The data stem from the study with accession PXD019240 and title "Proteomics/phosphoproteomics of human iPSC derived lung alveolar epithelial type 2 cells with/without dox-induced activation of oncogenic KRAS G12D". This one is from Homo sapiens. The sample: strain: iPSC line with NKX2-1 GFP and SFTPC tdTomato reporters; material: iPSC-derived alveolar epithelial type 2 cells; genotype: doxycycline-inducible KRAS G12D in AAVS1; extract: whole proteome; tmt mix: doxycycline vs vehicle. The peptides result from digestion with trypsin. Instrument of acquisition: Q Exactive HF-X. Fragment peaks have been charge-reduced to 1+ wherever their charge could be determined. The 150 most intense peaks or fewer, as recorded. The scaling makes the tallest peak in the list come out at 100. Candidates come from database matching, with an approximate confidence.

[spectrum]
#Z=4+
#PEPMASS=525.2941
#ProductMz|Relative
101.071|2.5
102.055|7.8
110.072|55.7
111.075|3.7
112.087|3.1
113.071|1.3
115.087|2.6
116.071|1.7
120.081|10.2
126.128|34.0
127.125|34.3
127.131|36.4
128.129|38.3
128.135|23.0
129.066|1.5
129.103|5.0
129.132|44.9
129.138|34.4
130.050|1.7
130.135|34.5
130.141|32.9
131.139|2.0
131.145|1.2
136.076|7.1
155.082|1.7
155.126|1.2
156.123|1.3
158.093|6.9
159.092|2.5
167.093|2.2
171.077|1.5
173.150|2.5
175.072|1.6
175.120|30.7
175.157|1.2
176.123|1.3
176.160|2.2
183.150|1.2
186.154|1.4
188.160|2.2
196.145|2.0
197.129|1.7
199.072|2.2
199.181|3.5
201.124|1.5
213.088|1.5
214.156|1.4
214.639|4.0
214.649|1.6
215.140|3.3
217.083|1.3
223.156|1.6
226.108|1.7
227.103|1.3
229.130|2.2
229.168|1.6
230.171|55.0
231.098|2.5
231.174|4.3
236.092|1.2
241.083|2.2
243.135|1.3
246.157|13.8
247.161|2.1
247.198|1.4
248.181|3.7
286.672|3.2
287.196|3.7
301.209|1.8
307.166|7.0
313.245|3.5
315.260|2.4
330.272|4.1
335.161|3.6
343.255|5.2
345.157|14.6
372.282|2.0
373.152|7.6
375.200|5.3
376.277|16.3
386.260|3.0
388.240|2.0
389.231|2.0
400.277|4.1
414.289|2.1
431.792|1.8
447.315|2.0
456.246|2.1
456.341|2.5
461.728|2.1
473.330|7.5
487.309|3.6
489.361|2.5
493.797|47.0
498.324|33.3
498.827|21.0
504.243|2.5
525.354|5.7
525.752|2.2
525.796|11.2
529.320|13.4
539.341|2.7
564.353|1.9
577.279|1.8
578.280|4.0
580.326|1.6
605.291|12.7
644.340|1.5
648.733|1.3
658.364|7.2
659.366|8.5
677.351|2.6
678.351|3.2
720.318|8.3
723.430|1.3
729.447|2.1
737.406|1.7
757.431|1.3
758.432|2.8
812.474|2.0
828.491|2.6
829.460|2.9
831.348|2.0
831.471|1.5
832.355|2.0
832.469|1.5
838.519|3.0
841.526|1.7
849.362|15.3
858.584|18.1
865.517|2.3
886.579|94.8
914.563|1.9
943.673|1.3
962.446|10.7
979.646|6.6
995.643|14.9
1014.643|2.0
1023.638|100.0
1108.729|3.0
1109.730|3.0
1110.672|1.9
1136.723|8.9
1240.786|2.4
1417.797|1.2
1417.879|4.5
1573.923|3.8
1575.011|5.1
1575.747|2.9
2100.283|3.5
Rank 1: [TMT6plex]-GIEK[TMT6plex]HIIEDTEEAR
Confidence: very strong, 99%
Modifications: a TMT 6/10/11-plex tag on the N-terminus and a TMT 6/10/11-plex tag on K4; Chemical formula: C85[13C]8H154N22[15N]2O30; Monoisotopic mass: 2097.1472 Da; Matched intensity: 68%; Bond coverage: 13 of 13; Protein's organism: Homo sapiens
Peak annotations: 175.120 [y1] | 246.157 [y2] | 375.200 [y3] | 504.243 [y4] | 605.291 [y5] | 720.318 [y6] | 849.362 [y7] | 962.446 [y8] | 287.196 [b1] | 400.277 [b2] | 529.320 [b3] | 886.579 [b4] | 1023.638 [b5] | 1136.723 [b6] | 158.093 [y1-NH3] | 229.130 [y2-NH3] | 831.348 [y7-H2O] | 372.282 [a2] | 858.584 [a4] | 995.643 [a5] | 1108.729 [a6] | 199.072 [internal DT-H2O] | 213.088 [internal TE-H2O] | 215.140 [internal IE-CO] | 217.083 [internal DT] | 231.098 [internal TE] | 243.135 [internal IE] | 487.309 [internal EK[TMT6plex]] | 102.055 [immonium E] | 110.072 [immonium H] | 112.087 [immonium R-NH3] | 230.171 [tag ion] | 126.128 [tag reporter] | 127.125 [tag reporter] | 127.131 [tag reporter] | 128.129 [tag reporter] | 128.135 [tag reporter] | 129.132 [tag reporter] | 129.138 [tag reporter] | 130.135 [tag reporter] | 130.141 [tag reporter] | 131.139 [tag reporter] | 131.145 [tag reporter] | 111.075 [immonium H M+1] | 176.123 [y1 M+1] | 231.174 [tag ion M+1] | 247.161 [y2 M+1] | 832.355 [y7-H2O M+1] | 1109.730 [a6 M+1]